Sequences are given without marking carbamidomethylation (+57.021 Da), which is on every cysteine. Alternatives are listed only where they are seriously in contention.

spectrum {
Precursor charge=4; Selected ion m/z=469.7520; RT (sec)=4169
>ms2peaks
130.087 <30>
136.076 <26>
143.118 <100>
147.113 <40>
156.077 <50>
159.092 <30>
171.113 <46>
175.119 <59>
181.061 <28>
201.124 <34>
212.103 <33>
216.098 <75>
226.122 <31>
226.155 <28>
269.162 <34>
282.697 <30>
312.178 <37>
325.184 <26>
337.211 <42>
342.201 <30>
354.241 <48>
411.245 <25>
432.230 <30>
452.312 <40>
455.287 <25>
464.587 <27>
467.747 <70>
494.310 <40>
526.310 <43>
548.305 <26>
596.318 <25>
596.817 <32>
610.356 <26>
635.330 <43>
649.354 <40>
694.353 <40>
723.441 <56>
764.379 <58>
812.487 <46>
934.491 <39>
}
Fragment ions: a2 143.118, immonium W 159.092, b2 171.113, y1 175.119, internal TV 201.124, y2 312.178, y5(2+) 325.184, y3 411.245, y7(2+) 432.230, y13(3+) 464.587, y8(2+) 467.747, y4 548.305, y11(2+) 596.318, y11(2+) M+1 596.817, y5 649.354, y6 764.379, y8 934.491
Best hit: AVAWGTVSGIAVDTHVHR
Chance of being right: 99%
Mods: none
Molecular formula: C83H130N26O24
Share of listed intensity explained: 44%
Bonds covered: 11 of 17
Protein match: Endonuclease III-like protein 1 (NTHL1, P78549)
Organism: Homo sapiens
Measured neutral mass: 1874.979 Da

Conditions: The sample was prepared from Homo sapiens. Recorded for this sample: method: label-free. Fragmentation was done with HCD.